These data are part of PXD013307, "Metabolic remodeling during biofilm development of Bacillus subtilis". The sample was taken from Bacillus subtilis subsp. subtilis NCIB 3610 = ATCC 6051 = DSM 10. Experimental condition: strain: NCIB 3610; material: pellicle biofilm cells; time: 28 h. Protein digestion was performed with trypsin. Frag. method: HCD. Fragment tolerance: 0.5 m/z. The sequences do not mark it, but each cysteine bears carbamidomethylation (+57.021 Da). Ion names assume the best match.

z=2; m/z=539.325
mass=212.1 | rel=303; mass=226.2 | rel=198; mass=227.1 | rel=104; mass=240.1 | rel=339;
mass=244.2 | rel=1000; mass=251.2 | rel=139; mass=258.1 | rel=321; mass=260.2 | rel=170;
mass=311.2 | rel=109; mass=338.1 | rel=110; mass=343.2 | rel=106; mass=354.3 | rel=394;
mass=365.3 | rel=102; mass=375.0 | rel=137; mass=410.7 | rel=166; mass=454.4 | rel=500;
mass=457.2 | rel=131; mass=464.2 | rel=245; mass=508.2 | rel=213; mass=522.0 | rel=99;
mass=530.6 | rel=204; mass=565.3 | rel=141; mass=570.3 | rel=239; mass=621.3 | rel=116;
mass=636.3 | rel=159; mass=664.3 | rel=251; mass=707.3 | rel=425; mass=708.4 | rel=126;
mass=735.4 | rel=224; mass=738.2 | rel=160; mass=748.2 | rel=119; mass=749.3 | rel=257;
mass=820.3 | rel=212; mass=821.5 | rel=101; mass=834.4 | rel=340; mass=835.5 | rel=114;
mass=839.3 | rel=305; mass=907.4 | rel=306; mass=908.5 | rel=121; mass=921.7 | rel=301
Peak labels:
| m/z | ion |
|---|---|
| 244.2 | y2 +PK |
| 343.2 | y3 +V |
| 457.2 | y4 +N |
| 570.3 | y5 +L |
| 707.3 | y6 +H |
| 354.3 | y6 2+ |
| 820.3 | y7 +L |
| 410.7 | y7 2+ |
| 907.4 | y8 +S |
| 454.4 | y8 2+ |
| 258.1 | b3 +GIS |
| 508.2 | b5 +LH |
| 621.3 | b6 +L |
| 311.2 | b6 2+ |
| 735.4 | b7 +N |
| 834.4 | b8 +V |
| 240.1 | b3-H2O |
| 708.4 | y6 M+1 |
| 821.5 | y7 M+1 |
| 835.5 | b8 M+1 |
| 908.5 | y8 M+1 |
Peptide candidates:
1) GISLHLNVPK (99%)
Modified residues: none; Chemical formula: C49H84N14O13; Matched intensity: 62%; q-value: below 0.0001; Source protein: Alkaline phosphatase synthesis sensor protein PhoR (phoR, P23545); Position in protein: 447-456; Measured neutral mass: 1076.635 Da